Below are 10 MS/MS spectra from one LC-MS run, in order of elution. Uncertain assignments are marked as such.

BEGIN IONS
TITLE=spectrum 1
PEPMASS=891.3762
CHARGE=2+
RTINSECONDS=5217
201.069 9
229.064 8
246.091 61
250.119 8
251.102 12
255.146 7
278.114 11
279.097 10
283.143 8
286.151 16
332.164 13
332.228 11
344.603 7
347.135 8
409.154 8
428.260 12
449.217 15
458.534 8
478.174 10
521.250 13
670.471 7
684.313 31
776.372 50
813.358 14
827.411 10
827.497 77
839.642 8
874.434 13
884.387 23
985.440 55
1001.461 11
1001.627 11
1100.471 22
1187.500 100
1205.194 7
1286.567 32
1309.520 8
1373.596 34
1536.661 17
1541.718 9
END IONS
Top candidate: MNYSVSDTAEYGGMTR [0.99]
Molecular formula: C73H112N20O28S2
Precursor mass error: -1.0 ppm
Source protein: Ketol-acid reductoisomerase (NADP(+)) (ilvC, Q8KER7)
Organism: Chlorobaculum tepidum
Observed mass: 1780.738 Da
Marked peaks: 1187.500 -> y11; 246.091 -> b2; 985.440 -> y9; 1373.596 -> y13; 1286.567 -> y12; 684.313 -> y6; 884.387 -> y8; 1100.471 -> y10; 1536.661 -> y14; 813.358 -> y7; 521.250 -> y5; 251.102 -> int(YS); 278.114 -> int(NY); 478.174 -> b4-18; 409.154 -> b3; 229.064 -> b2-17; 250.119 -> int(NY-28)

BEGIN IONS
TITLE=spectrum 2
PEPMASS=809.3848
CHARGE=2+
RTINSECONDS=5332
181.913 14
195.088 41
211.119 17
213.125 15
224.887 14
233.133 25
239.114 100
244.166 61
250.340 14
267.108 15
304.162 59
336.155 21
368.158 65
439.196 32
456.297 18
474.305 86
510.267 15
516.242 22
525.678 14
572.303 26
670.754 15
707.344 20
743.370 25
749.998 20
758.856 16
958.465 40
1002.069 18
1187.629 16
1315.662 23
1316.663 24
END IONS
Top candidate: THEAM[Oxidation]AALAETMTPK [0.55]; else THEAMAALAETM[Oxidation]TPK [0.35]
Same sequence; the site is what is uncertain.
Source protein: Adenylylsulfate reductase, alpha subunit (apsA, Q8KE27)
Organism: Chlorobaculum tepidum
Observed mass: 1616.755 Da
Marked peaks, assuming the first: 239.114 -> b2; 368.158 -> b3; 244.166 -> y2; 439.196 -> b4; 1316.663 -> y13-64 iso1; 1315.662 -> y13-64; 211.119 -> a2; 758.856 -> y14(2+)

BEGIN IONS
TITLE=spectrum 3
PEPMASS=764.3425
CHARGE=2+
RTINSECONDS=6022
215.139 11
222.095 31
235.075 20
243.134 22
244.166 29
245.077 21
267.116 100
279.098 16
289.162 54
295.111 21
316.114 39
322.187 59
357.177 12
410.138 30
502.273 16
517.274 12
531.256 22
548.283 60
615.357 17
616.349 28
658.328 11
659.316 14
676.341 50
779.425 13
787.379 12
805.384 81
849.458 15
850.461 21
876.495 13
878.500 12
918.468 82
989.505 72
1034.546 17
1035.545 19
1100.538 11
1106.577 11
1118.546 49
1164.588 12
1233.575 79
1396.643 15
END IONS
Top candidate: MYDEALEQPEFR [0.99]
Molecular formula: C67H98N16O23S
Precursor mass error: -0.5 ppm
Source protein: Alpha-amylase family protein (CT0977, Q8KDR8)
Organism: Chlorobaculum tepidum
Observed mass: 1526.670 Da
Marked peaks: 267.116 -> a2; 918.468 -> y7; 805.384 -> y6; 1233.575 -> y10; 989.505 -> y8; 548.283 -> y4; 322.187 -> y2; 676.341 -> y5; 1118.546 -> y9; 316.114 -> int(DEA); 410.138 -> b3; 531.256 -> y4-17; 295.111 -> b2; 245.077 -> int(DE); 279.098 -> int(YD); 1396.643 -> y11; 659.316 -> y5-17; 787.379 -> y6-18; 1100.538 -> y9-18; 658.328 -> y5-18
Likely co-fragmented peptide: LENATM[Oxidation]AYLGQAAR (2+), giving 243.134 -> b2; 357.177 -> b3; 502.273 -> y5; 615.357 -> y6; 849.458 -> y8

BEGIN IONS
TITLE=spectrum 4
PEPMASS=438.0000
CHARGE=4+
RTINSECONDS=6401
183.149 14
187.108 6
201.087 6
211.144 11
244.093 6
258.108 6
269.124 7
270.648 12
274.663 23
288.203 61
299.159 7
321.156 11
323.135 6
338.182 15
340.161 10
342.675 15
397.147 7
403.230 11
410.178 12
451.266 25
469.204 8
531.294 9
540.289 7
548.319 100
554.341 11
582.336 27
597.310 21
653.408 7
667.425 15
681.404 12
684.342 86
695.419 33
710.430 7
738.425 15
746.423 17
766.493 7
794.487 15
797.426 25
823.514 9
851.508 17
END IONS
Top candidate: TGVGTRPGILISGHDLR [0.90]
Molecular formula: C75H129N25O23
Precursor mass error: +0.9 ppm
Source protein: Hydroxylamine reductase (hcp, Q8KBT4)
Organism: Chlorobaculum tepidum
Observed mass: 1747.971 Da
Marked peaks: 684.342 -> y6; 288.203 -> y2; 797.426 -> y7; 597.310 -> y5; 746.423 -> y14(2+); 342.675 -> y6(2+); 270.648 -> y4(2+); 403.230 -> y3; 397.147 -> int(SGHD); 540.289 -> y4; 299.159 -> y5(2+)

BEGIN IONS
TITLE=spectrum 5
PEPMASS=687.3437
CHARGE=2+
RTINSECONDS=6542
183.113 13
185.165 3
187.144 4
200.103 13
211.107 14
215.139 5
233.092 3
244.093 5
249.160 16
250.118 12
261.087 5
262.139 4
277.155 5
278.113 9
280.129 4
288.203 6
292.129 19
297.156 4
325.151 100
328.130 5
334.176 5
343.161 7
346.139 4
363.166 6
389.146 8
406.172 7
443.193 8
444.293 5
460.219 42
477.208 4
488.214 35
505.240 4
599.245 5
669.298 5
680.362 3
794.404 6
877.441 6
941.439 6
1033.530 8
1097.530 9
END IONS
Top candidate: LYGVM[Oxidation]NTGFLDK [0.90]
Molecular formula: C62H96N14O19S
Precursor mass error: +2.3 ppm
Source protein: LPS-assembly protein LptD central domain-containing protein (CT0523, Q8KF09)
Organism: Chlorobaculum tepidum
Observed mass: 1372.673 Da
Marked peaks: 249.160 -> a2; 1097.530 -> y10; 1033.530 -> y10-64; 877.441 -> y8-64; 794.404 -> y7; 941.439 -> y8; 334.176 -> b3; 277.155 -> b2; 262.139 -> y2; 680.362 -> y6

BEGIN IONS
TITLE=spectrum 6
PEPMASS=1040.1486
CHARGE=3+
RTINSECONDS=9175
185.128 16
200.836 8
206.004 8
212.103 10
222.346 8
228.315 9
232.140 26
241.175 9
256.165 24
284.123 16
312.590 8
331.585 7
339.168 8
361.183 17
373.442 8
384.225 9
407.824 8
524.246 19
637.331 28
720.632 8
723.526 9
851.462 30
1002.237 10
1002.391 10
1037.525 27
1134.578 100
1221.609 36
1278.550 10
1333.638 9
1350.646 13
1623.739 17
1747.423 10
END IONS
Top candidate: ALAAGADSVM[Oxidation]MGSVFAGTDESPGETILYEGR [0.50]; else ALAAGADSVMM[Oxidation]GSVFAGTDESPGETILYEGR [0.40]
Same sequence; the site is what is uncertain.
Source protein: Inosine-5'-monophosphate dehydrogenase (guaB, Q8KCW4)
Organism: Chlorobaculum tepidum
Observed mass: 3117.424 Da
Marked peaks, assuming the first: 1134.578 -> y10; 1221.609 -> y11; 851.462 -> y7; 637.331 -> y5; 1037.525 -> y9; 232.140 -> y2; 256.165 -> b3; 524.246 -> y4; 1623.739 -> y15; 361.183 -> y3; 185.128 -> b2; 284.123 -> int(PGE); 1350.646 -> y12; 384.225 -> b5

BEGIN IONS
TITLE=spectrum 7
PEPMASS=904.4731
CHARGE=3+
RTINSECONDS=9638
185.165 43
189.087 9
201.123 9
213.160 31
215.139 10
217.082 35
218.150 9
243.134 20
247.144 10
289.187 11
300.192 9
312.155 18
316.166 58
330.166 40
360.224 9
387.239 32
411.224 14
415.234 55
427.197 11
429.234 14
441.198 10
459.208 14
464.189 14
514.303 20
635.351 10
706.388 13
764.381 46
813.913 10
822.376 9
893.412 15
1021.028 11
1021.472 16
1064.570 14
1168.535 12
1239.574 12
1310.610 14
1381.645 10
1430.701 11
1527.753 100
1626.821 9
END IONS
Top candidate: VLSELEPAFVVPGGHDSASLAGAFAAAK [0.90]
Molecular formula: C123H191N31O38
Precursor mass error: +0.3 ppm
Source protein: UDP-N-acetylglucosamine 2-epimerase, putative (CT2095, Q8KAR1)
Organism: Chlorobaculum tepidum
Observed mass: 2710.397 Da
Marked peaks: 1527.753 -> y17; 316.166 -> int(PAF); 415.234 -> int(PAFV); 764.381 -> y17(2+); 185.165 -> a2; 330.166 -> int(LSE); 217.082 -> int(SE); 213.160 -> b2; 243.134 -> int(EL); 514.303 -> int(PAFVV); 312.155 -> int(LSE-18); 464.189 -> int(PGGHD); 459.208 -> int(SELE); 1064.570 -> y12; 429.234 -> b4; 411.224 -> b4-18; 706.388 -> y8; 289.187 -> y3; 1021.028 -> y22(2+); 1430.701 -> y16; 635.351 -> y7; 813.913 -> y18(2+); 215.139 -> int(EL-28); 247.144 -> int(FV); 201.123 -> y2-17; 1626.821 -> y18; 189.087 -> int(SE-28); 218.150 -> y2; 360.224 -> y4; 300.192 -> b3

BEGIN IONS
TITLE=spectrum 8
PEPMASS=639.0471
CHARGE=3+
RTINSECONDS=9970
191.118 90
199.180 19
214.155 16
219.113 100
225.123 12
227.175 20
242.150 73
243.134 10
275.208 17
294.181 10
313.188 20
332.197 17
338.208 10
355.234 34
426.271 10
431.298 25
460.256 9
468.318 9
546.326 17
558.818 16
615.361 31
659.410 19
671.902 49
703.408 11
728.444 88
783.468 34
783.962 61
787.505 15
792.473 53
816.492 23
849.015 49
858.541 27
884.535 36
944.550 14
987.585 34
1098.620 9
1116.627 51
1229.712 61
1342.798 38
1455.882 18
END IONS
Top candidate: FAIQLLLEEAKLDGVKK [0.99]
Molecular formula: C89H151N21O25
Precursor mass error: +0.2 ppm
Source protein: Bacteriochlorophyllide d C-20 methyltransferase (bchU, Q8KGE0)
Organism: Chlorobaculum tepidum
Observed mass: 1914.119 Da
Marked peaks: 219.113 -> b2; 191.118 -> a2; 728.444 -> y13(2+); 242.150 -> int(IQ); 783.962 -> y14-17(2+); 1229.712 -> y11; 792.473 -> y14(2+); 1116.627 -> y10; 671.902 -> y12(2+); 849.015 -> y15(2+); 1342.798 -> y12; 884.535 -> y16(2+); 355.234 -> int(IQL); 783.468 -> y14-18(2+); 987.585 -> y9; 615.361 -> y11(2+); 858.541 -> y8; 431.298 -> y4; 227.175 -> int(LL); 313.188 -> int(AIQ); 199.180 -> int(LL-28); 659.410 -> y6; 1455.882 -> y13; 275.208 -> y2; 546.326 -> y5; 332.197 -> b3; 558.818 -> y10(2+); 214.155 -> int(IQ-28); 787.505 -> y7; 225.123 -> int(LE-18); 426.271 -> int(AIQL); 243.134 -> int(LE); 1098.620 -> y10-18; 460.256 -> b4; 468.318 -> int(IQLL)

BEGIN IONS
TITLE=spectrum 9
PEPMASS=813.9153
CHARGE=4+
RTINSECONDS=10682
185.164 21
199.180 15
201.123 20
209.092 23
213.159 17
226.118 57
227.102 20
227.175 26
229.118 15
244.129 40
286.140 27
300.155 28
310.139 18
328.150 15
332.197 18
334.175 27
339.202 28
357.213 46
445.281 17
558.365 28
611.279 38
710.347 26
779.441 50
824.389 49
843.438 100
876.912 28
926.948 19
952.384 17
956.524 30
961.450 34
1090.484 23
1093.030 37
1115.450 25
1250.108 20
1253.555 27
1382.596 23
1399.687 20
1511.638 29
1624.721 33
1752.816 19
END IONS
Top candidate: DKIVADLAELGYLVKLEEYEHNVGYSER [0.90]
Molecular formula: C146H226N36O48
Precursor mass error: -0.9 ppm
Source protein: Valine--tRNA ligase (valS, Q8KC74)
Organism: Chlorobaculum tepidum
Observed mass: 3251.632 Da
Marked peaks: 226.118 -> b2-18; 824.389 -> y7; 357.213 -> b3; 244.129 -> b2; 611.279 -> y5; 1093.030 -> y18(2+); 961.450 -> y8; 1624.721 -> y13; 1511.638 -> y12; 876.912 -> y14(2+); 300.155 -> int(ADL); 339.202 -> b3-18; 334.175 -> int(LGY); 1253.555 -> y10; 286.140 -> int(VAD); 710.347 -> y6; 1090.484 -> y9; 1382.596 -> y11; 185.164 -> int(IV-28); 201.123 -> int(DL-28); 227.102 -> b2-17; 1752.816 -> y14; 213.159 -> int(IV); 229.118 -> int(DL)

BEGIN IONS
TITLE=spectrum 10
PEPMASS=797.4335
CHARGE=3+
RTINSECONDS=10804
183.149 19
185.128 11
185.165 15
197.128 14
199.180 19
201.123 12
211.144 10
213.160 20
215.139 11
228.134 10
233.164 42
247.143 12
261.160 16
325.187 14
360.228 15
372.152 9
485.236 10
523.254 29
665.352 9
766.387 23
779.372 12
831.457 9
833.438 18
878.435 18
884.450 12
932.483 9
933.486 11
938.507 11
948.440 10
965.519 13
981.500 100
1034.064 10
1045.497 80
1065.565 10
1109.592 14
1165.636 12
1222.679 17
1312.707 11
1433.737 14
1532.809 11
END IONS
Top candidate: IFGDQALLVFLKPPSM[Oxidation]EELAR [0.90]
Molecular formula: C110H176N26O31S
Precursor mass error: +3.0 ppm
Source protein: Guanylate kinase (gmk, Q8KFS5)
Organism: Chlorobaculum tepidum
Observed mass: 2389.279 Da
Marked peaks: 981.500 -> y9-64; 1045.497 -> y9; 233.164 -> a2; 523.254 -> y9(2+); 1222.679 -> y11-64; 261.160 -> b2; 360.228 -> int(LVF); 1109.592 -> y10-64; 1433.737 -> y12; 884.450 -> y8-64; 1532.809 -> y13; 1065.565 -> y19(2+); 948.440 -> y8; 372.152 -> int(GDQA)

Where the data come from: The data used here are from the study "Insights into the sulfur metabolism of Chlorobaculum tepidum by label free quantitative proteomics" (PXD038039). Origin (species): Chlorobaculum tepidum TLS. The sample: material: whole cell lysate; time: 20 hours post incubation. Digested with trypsin. Precursor fragmentation: HCD.